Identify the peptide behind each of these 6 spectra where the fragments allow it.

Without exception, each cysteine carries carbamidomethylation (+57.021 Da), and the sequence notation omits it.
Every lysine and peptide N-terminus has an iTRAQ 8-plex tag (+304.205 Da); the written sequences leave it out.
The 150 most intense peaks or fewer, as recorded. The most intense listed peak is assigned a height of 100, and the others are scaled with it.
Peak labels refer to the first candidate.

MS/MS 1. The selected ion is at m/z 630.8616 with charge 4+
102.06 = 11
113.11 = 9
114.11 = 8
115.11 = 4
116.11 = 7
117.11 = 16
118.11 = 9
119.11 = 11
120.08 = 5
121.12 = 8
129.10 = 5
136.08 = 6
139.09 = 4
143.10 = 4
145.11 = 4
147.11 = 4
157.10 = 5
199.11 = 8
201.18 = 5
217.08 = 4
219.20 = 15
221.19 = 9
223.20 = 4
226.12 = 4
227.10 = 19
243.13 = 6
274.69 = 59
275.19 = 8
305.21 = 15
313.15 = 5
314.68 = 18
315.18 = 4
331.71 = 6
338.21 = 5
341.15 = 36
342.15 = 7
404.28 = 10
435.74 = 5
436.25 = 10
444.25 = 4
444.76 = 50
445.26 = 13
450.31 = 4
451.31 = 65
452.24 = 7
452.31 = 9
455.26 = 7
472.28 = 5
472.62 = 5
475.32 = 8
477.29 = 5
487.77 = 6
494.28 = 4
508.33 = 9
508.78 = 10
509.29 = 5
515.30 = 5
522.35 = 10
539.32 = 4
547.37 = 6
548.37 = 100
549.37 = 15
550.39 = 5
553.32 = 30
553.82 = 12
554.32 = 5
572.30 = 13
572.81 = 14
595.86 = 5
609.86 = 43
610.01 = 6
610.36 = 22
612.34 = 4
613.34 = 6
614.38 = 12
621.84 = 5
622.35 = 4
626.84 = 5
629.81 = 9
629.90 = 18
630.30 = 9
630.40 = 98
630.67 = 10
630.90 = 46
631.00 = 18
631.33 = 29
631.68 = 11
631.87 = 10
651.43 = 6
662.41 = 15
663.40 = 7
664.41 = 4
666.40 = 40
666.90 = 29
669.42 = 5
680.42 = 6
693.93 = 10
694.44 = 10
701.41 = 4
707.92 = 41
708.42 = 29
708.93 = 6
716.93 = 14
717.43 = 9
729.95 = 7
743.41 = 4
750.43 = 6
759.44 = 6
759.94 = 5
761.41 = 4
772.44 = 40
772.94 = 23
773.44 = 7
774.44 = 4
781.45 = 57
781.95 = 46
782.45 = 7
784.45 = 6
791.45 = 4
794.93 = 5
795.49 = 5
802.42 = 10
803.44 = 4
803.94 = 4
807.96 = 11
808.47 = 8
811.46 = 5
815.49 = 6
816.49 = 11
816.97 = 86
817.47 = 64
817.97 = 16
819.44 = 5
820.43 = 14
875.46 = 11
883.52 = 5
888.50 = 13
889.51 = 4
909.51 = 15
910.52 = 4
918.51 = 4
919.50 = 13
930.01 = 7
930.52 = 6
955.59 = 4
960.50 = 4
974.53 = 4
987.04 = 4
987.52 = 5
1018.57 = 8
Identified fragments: 451.31 y1 +K | 548.37 y2 +P | 274.69 y2^2+ | 662.41 y3 +N | 331.71 y3^2+ | 791.45 y4 +Q(deam) | 888.50 y5 +P | 444.76 y5^2+ | 404.28 b1 +V | 475.32 b2 +A | 701.41 b4 +PE | 772.44 b5 +A | 909.51 b6 +H | 455.26 b6^2+ | 553.32 b8^2+ +PV | 609.86 b9^2+ +L | 666.40 b10^2+ +L | 716.93 b11^2+ +T | 781.45 b12^2+ +E | 816.97 b13^2+ +A | 930.01 b15^2+ +PQ(deam) | 987.04 b16^2+ +N | 773.44 y4-18 | 436.25 y5-17^2+ | 707.92 b11-18^2+ | 807.96 b13-18^2+ | 199.11 internal PE-28 | 227.10 internal PE | 341.15 internal PQ(deam)N | 102.06 imm E | 305.21 whole tag | 113.11 tag reporter | 114.11 tag reporter | 115.11 tag reporter | 116.11 tag reporter | 117.11 tag reporter | 118.11 tag reporter | 119.11 tag reporter | 121.12 tag reporter | 275.19 y2^2+ isotope | 342.15 internal PQ(deam)N isotope | 445.26 y5^2+ isotope | 452.31 y1 isotope | 549.37 y2 isotope | 553.82 b8^2+ isotope | 554.32 b8^2+ 2nd isotope | 610.36 b9^2+ isotope | 666.90 b10^2+ isotope | 708.42 b11-18^2+ isotope | 708.93 b11-18^2+ 2nd isotope | 717.43 b11^2+ isotope | 774.44 y4-18 isotope | 781.95 b12^2+ isotope | 782.45 b12^2+ 2nd isotope | 808.47 b13-18^2+ isotope | 817.47 b13^2+ isotope | 817.97 b13^2+ 2nd isotope | 889.51 y5 isotope | 910.52 b6 isotope | 930.52 b15^2+ isotope
Likeliest peptide: VAPEAHPVLLTEAPQ(deam)NPK
Confidence: high, 95%
Could also be: none
PTMs: deamidation on Q15
Monoisotopic mass: 2519.4209 Da
Cleavages seen: 15 of 17
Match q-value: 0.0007
Residues whose order the peaks leave open: P3-E4, P7-V8

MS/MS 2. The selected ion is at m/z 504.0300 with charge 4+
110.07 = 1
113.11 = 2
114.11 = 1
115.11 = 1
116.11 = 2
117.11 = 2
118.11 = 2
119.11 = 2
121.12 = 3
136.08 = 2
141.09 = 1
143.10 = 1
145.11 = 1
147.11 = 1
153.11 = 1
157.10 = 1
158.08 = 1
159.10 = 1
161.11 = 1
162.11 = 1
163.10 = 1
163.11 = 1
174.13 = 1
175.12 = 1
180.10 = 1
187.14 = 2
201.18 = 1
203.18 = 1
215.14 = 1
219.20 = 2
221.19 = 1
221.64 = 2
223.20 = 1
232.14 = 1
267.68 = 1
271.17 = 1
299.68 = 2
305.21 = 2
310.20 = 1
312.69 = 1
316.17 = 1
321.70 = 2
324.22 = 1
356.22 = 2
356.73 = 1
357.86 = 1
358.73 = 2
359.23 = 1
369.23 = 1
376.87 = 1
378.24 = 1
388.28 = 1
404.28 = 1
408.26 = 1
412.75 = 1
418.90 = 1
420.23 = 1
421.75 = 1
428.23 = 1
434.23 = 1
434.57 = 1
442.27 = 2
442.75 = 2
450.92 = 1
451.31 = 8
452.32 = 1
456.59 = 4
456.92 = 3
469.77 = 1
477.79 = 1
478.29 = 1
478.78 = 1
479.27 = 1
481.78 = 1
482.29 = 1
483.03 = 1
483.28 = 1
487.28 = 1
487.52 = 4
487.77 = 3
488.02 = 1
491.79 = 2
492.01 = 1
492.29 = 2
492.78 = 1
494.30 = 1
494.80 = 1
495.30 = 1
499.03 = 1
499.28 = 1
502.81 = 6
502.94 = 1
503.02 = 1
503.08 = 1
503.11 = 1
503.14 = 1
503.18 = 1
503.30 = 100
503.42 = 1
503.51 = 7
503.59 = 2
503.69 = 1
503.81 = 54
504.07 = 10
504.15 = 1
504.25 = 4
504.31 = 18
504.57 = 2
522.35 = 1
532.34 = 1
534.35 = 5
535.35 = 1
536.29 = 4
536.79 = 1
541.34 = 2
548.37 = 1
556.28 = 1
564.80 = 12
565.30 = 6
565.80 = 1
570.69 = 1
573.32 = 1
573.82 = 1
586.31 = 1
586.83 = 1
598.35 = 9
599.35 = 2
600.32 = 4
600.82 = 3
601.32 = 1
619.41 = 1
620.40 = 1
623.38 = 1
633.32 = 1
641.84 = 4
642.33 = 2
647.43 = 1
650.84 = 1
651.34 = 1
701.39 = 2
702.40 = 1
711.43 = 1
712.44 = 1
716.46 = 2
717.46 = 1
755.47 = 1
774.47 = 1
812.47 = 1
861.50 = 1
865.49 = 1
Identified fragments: 451.31 y1 +K | 598.35 y2 +M(ox) | 299.68 y2^2+ | 711.43 y3 +I | 356.22 y3^2+ | 442.27 b1 +H | 221.64 b1^2+ | 541.34 b2 +V | 271.17 b2^2+ | 321.70 b3^2+ +T | 755.47 b4 +I | 378.24 b4^2+ | 421.75 b5^2+ +S | 478.78 b6^2+ +N | 536.29 b7^2+ +D | 564.80 b8^2+ +G | 600.32 b9^2+ +A | 650.84 b10^2+ +T | 534.35 y2-64 | 267.68 y2-64^2+ | 647.43 y3-64 | 324.22 y3-64^2+ | 312.69 b3-18^2+ | 369.23 b4-18^2+ | 412.75 b5-18^2+ | 469.77 b6-18^2+ | 556.28 b8-17^2+ | 641.84 b10-18^2+ | 642.33 b10-17^2+ | 499.03 precursor-18^4+ | 187.14 internal TI-28 | 215.14 internal TI | 110.07 imm H | 305.21 whole tag | 113.11 tag reporter | 114.11 tag reporter | 115.11 tag reporter | 116.11 tag reporter | 117.11 tag reporter | 118.11 tag reporter | 119.11 tag reporter | 121.12 tag reporter | 356.73 y3^2+ isotope | 452.32 y1 isotope | 499.28 precursor-18^4+ isotope | 535.35 y2-64 isotope | 536.79 b7^2+ isotope | 565.30 b8^2+ isotope | 565.80 b8^2+ 2nd isotope | 599.35 y2 isotope | 600.82 b9^2+ isotope | 601.32 b9^2+ 2nd isotope | 651.34 b10^2+ isotope | 712.44 y3 isotope
Likeliest peptide: HVTISNDGATIM(ox)K at M+2
Confidence: very high, 99%
Could also be: none
PTMs: oxidation on M12
Monoisotopic mass: 2010.1029 Da
Cleavages seen: 12 of 12
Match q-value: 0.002
Residues whose order the peaks leave open: none

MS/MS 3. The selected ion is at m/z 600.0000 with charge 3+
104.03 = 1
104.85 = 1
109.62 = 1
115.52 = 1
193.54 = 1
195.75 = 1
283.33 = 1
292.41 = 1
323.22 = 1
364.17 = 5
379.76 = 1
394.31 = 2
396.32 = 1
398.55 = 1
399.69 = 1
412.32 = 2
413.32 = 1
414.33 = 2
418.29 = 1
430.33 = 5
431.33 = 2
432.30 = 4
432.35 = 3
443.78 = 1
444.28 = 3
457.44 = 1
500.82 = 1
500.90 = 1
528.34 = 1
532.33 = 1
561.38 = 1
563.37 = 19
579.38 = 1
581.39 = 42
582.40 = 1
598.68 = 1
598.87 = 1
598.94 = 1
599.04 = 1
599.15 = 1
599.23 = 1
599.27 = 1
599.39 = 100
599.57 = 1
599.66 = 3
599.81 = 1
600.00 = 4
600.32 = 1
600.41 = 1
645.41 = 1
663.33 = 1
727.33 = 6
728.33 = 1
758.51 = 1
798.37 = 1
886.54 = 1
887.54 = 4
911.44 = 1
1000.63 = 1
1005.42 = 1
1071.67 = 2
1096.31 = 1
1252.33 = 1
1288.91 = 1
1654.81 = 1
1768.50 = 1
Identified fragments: 727.33 y7 | 364.17 y7^2+ | 798.37 y8 +A | 399.69 y8^2+ | 911.44 y9 +L | 418.29 b1 +L | 532.33 b2 +N | 645.41 b3 +L | 758.51 b4 +L | 887.54 b5 +Q(deam) | 1000.63 b6 +L | 1071.67 b7 +A | 600.00 precursor^3+ | 728.33 y7 isotope
Likeliest peptide: LNLLQ(deam)LAPGGHM(ox)GR
Confidence: low, 50%
Could also be: LNLLQ(deam)LAP(ox)GGHMGR - very low, 35%
These differ only in where the modification sits.

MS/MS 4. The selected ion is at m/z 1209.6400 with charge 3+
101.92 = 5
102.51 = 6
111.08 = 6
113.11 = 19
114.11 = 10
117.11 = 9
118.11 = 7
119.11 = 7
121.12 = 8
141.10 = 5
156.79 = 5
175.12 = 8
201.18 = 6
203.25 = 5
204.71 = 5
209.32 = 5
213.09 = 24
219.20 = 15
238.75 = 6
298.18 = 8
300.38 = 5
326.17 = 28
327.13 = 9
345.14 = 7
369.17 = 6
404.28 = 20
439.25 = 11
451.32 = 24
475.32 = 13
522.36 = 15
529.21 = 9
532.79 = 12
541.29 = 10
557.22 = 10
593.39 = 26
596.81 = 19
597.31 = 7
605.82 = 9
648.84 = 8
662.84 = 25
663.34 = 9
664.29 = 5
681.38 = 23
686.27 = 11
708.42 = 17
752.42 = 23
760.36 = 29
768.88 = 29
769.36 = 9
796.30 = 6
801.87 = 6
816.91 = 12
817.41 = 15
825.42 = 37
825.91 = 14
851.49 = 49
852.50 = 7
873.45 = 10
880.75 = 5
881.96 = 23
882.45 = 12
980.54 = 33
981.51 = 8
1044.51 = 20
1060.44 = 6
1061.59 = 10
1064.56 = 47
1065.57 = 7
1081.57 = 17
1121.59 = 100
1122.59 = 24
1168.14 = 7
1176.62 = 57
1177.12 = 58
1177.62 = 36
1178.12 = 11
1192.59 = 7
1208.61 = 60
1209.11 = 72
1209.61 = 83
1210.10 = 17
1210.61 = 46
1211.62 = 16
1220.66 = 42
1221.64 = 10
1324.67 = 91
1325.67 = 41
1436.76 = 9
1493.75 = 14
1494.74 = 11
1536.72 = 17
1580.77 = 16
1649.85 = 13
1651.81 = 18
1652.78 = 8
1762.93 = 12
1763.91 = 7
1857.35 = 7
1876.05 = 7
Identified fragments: 451.32 y1 +K | 522.36 y2 +A | 593.39 y3 +A | 708.42 y4 +D | 1064.56 y7 +PCV | 532.79 y7^2+ | 1121.59 y8 +G | 1220.66 y9 +V | 1436.76 y11 +SE | 1493.75 y12 +G | 1580.77 y13 +S | 1651.81 y14 +A | 681.38 b4 | 752.42 b5 +A | 851.49 b6 +V | 980.54 b7 +E | 1081.57 b8 +T | 1324.67 b10 +EN | 1536.72 b12 +PD | 1649.85 b13 +L | 1762.93 b14 +I | 817.41 y14-18^2+ | 1192.59 b9-18 | 213.09 internal PD | 326.17 internal PDL | 327.13 internal NPD | 439.25 internal PDLI | 113.11 tag reporter | 114.11 tag reporter | 117.11 tag reporter | 118.11 tag reporter | 119.11 tag reporter | 121.12 tag reporter | 1065.57 y7 isotope | 1122.59 y8 isotope | 1325.67 b10 isotope | 1494.74 y12 isotope
Likeliest peptide: GGYVAVETENPDLILVASGSEVGPCVDAAK at M+1
Confidence: very high, 99%
Could also be: none
PTMs: only the fixed ones
Monoisotopic mass: 3624.8807 Da
Cleavages seen: 20 of 29
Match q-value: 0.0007
Residues whose order the peaks leave open: G1-V4, E9-N10, P11-D12, L15-V16, S20-E21, P24-V26

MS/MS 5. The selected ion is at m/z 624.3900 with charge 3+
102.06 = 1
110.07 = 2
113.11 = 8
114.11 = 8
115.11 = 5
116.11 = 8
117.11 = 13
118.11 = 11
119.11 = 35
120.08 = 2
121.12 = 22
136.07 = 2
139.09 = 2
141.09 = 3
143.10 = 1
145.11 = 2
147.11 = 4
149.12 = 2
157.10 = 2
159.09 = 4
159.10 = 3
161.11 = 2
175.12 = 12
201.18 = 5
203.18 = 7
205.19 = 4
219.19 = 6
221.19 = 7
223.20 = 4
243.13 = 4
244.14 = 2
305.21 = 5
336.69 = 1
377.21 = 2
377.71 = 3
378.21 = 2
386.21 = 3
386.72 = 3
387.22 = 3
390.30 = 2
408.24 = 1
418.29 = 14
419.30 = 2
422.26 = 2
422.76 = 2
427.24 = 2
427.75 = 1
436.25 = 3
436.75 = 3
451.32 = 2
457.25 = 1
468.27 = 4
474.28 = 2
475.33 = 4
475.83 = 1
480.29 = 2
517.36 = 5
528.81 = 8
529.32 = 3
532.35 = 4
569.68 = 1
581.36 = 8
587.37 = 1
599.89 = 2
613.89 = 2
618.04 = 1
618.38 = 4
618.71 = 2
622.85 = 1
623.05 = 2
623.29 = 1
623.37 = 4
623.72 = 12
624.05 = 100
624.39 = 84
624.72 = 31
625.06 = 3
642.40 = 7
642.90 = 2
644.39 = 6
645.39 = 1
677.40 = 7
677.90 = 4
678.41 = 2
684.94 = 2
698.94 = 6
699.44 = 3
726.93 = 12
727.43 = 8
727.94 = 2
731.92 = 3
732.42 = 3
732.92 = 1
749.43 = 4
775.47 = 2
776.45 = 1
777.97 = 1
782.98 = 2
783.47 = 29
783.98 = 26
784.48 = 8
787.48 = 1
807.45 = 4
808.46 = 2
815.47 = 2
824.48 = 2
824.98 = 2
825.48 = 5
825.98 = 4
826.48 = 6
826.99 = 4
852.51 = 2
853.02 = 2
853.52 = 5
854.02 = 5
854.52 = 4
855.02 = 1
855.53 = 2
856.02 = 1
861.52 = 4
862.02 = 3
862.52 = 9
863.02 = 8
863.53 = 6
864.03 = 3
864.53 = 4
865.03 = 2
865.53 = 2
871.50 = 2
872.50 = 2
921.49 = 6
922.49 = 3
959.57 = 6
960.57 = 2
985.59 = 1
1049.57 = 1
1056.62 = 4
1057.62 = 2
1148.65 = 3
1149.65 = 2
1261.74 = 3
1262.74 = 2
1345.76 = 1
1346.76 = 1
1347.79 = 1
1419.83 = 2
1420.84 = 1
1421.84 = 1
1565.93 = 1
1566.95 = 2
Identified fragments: 175.12 y1 +R | 474.28 y3 +WL | 587.37 y4 +I | 644.39 y5 +G | 807.45 y6 +Y | 921.49 y7 +N | 677.40 y8^2+ +K | 726.93 y9^2+ +V | 418.29 b1 +I | 517.36 b2 +V | 475.33 b3^2+ +K | 532.35 b4^2+ +N | 613.89 b5^2+ +Y | 642.40 b6^2+ +G | 698.94 b7^2+ +I | 457.25 y3-17 | 1565.93 b8-17 | 782.98 b8-18^2+ | 783.47 b8-17^2+ | 390.30 a1 | 618.04 precursor-18^3+ | 618.38 precursor-17^3+ | 624.05 precursor^3+ | 136.07 imm Y | 159.09 imm W | 113.11 tag reporter | 114.11 tag reporter | 115.11 tag reporter | 116.11 tag reporter | 117.11 tag reporter | 118.11 tag reporter | 119.11 tag reporter | 121.12 tag reporter | 419.30 b1 isotope | 475.83 b3^2+ isotope | 618.71 precursor-17^3+ isotope | 624.39 precursor^3+ isotope | 624.72 precursor^3+ 2nd isotope | 625.06 precursor^3+ 3rd isotope | 642.90 b6^2+ isotope | 645.39 y5 isotope | 677.90 y8^2+ isotope | 678.41 y8^2+ 2nd isotope | 699.44 b7^2+ isotope | 727.43 y9^2+ isotope | 727.94 y9^2+ 2nd isotope | 783.98 b8-17^2+ isotope | 784.48 b8-17^2+ 2nd isotope | 808.46 y6 isotope | 922.49 y7 isotope
Likeliest peptide: IVKNYGIWLR at M+1
Confidence: very high, 99%
Could also be: none
PTMs: only the fixed ones
Monoisotopic mass: 1869.1450 Da
Cleavages seen: 8 of 9
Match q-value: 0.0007
Residues whose order the peaks leave open: W8-L9

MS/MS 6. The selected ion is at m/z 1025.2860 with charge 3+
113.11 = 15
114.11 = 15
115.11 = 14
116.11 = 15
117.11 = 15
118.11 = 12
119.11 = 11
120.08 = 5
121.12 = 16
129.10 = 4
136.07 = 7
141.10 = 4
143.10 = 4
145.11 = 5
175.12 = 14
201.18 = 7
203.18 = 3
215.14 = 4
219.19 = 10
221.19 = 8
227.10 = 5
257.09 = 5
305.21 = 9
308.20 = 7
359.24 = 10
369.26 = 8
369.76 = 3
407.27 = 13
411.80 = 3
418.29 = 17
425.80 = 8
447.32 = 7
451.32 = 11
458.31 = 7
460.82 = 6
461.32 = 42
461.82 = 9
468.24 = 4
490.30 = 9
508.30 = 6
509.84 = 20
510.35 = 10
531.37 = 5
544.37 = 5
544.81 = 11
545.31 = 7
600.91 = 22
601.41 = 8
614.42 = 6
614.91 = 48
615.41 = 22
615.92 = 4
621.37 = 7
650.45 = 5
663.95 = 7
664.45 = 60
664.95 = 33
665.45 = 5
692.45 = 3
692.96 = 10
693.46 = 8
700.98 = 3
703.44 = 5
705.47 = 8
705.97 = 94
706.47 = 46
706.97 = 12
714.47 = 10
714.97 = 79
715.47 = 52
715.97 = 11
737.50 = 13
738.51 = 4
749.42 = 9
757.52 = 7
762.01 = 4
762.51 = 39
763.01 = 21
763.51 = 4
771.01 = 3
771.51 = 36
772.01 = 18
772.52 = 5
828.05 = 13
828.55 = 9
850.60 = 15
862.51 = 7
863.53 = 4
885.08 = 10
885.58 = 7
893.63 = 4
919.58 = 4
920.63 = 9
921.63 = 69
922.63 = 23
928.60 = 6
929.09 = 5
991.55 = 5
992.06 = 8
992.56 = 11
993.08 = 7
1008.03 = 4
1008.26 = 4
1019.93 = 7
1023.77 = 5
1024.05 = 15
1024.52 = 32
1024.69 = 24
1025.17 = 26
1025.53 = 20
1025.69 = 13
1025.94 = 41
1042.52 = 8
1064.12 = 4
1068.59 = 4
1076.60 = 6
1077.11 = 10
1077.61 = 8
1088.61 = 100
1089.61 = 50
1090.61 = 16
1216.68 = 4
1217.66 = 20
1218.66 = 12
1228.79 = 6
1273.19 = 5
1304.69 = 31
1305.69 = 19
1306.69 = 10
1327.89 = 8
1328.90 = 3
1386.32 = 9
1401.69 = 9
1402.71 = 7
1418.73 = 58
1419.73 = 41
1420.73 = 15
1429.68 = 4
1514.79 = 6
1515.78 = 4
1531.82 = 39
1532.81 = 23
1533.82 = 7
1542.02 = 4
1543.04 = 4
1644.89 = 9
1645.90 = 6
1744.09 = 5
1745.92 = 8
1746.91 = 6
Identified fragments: 175.12 y1 +R | 359.24 y3 +AL | 458.31 y4 +V | 621.37 y5 +Y | 749.42 y6 +Q | 862.51 y7 +I | 991.55 y8 +E | 1088.61 y9 +P | 544.81 y9^2+ | 1217.66 y10 +E | 1304.69 y11 +S | 1418.73 y12 +N | 1531.82 y13 +L | 1644.89 y14 +L | 1745.92 y15 +T | 1076.60 y19^2+ | 737.50 b1 +K | 369.26 b1^2+ | 850.60 b2 +L | 425.80 b2^2+ | 921.63 b3 +A | 461.32 b3^2+ | 509.84 b4^2+ +P | 614.91 b6^2+ +PL | 1327.89 b7 +V | 664.45 b7^2+ | 714.97 b8^2+ +T | 1542.02 b9 +L | 771.51 b9^2+ | 828.05 b10^2+ +L | 885.08 b11^2+ +N | 928.60 b12^2+ +S | 1401.69 y12-17 | 1514.79 y13-17 | 705.97 b8-18^2+ | 762.51 b9-18^2+ | 919.58 b12-18^2+ | 893.63 a3 | 215.14 internal TL | 227.10 internal EP | 407.27 internal PPLV | 468.24 internal PEIQ | 136.07 imm Y | 305.21 whole tag | 113.11 tag reporter | 114.11 tag reporter | 115.11 tag reporter | 116.11 tag reporter | 117.11 tag reporter | 118.11 tag reporter | 119.11 tag reporter | 121.12 tag reporter | 369.76 b1^2+ isotope | 461.82 b3^2+ isotope | 510.35 b4^2+ isotope | 545.31 y9^2+ isotope | 615.41 b6^2+ isotope | 615.92 b6^2+ 2nd isotope | 664.95 b7^2+ isotope | 665.45 b7^2+ 2nd isotope | 706.47 b8-18^2+ isotope | 706.97 b8-18^2+ 2nd isotope | 715.47 b8^2+ isotope | 715.97 b8^2+ 2nd isotope | 738.51 b1 isotope | 763.01 b9-18^2+ isotope | 763.51 b9-18^2+ 2nd isotope | 772.01 b9^2+ isotope | 772.52 b9^2+ 2nd isotope | 828.55 b10^2+ isotope | 885.58 b11^2+ isotope | 922.63 b3 isotope | 1077.11 y19^2+ isotope | 1077.61 y19^2+ 2nd isotope | 1089.61 y9 isotope | 1090.61 y9 2nd isotope | 1218.66 y10 isotope | 1305.69 y11 isotope | 1306.69 y11 2nd isotope | 1328.90 b7 isotope | 1419.73 y12 isotope | 1420.73 y12 2nd isotope | 1532.81 y13 isotope | 1533.82 y13 2nd isotope | 1543.04 b9 isotope | 1645.90 y14 isotope | 1746.91 y15 isotope
Likeliest peptide: KLAPPLVTLLNSEPEIQYVALR at M+1
Confidence: very high, 99%
Could also be: none
PTMs: only the fixed ones
Monoisotopic mass: 3071.8208 Da
Cleavages seen: 19 of 21
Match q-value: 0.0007
Residues whose order the peaks leave open: P5-L6, A20-L21

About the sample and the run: Species: Phaeodactylum tricornutum. The protein sample was treated with trypsin for digestion. Measured on LTQ Orbitrap Velos.